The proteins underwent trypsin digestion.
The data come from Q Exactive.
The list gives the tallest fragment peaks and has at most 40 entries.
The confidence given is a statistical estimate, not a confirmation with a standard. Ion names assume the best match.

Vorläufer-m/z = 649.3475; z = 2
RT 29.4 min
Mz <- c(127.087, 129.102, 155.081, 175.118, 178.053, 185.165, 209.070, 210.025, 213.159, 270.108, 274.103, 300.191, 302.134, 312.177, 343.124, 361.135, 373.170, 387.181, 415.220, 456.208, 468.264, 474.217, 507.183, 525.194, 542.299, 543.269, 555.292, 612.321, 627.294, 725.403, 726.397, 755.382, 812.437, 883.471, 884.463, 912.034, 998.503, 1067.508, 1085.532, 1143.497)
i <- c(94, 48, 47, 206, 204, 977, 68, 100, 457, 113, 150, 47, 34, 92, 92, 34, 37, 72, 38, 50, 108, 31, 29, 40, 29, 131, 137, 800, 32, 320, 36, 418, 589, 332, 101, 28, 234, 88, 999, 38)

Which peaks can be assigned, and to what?
175.118 [y1], 312.177 [y2], 468.264 [y4], 612.321 [y6], 725.403 [y7], 812.437 [y8], 883.471 [y9], 998.503 [y10], 1085.532 [y11], 543.269 [y11^2], 213.159 [b2], 300.191 [b3], 415.220 [b4], 185.165 [a2], 274.103 [internal SDA], 302.134 [internal VSD], 361.135 [internal SDAS], 373.170 [internal VSDA]

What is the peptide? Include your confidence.
LVSDASIGSGVHR - 0.99